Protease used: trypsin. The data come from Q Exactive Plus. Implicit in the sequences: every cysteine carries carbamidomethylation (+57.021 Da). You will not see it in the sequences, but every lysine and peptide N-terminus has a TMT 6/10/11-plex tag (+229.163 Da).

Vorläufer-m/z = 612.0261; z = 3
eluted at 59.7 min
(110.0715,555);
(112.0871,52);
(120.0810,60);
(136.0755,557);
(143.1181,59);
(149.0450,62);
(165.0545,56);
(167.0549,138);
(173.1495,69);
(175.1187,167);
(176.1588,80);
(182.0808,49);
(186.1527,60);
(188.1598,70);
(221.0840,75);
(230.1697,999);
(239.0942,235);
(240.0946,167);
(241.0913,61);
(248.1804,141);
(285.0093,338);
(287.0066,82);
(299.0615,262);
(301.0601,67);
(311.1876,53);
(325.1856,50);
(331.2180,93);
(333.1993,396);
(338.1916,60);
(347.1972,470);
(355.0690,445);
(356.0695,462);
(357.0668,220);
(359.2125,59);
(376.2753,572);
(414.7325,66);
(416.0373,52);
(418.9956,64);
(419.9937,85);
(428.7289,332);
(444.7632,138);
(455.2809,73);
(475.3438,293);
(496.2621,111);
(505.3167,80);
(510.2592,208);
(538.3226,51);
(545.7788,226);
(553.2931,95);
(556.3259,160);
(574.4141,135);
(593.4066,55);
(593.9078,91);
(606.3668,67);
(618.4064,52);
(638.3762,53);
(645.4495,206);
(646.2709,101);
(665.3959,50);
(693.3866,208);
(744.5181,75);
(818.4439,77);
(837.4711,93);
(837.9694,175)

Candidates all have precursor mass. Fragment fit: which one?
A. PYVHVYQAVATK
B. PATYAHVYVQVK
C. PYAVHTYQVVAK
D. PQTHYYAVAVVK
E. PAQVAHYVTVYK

PQTHYYAVAVVK, candidate D.

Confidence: secure, 99%
Identified fragments: 110.0715 (imm H) | 136.0755 (imm Y) | 230.1697 (intact tag) | 338.1916 (b4-H2O²⁺) | 347.1972 (b4²⁺) | 376.2753 (y1) | 428.7289 (b5²⁺) | 455.2809 (b2) | 475.3438 (y2) | 510.2592 (b6²⁺) | 538.3226 (b3-H2O) | 545.7788 (b7²⁺) | 556.3259 (b3) | 574.4141 (y3) | 645.4495 (y4) | 665.3959 (a4) | 693.3866 (b4) | 744.5181 (y5)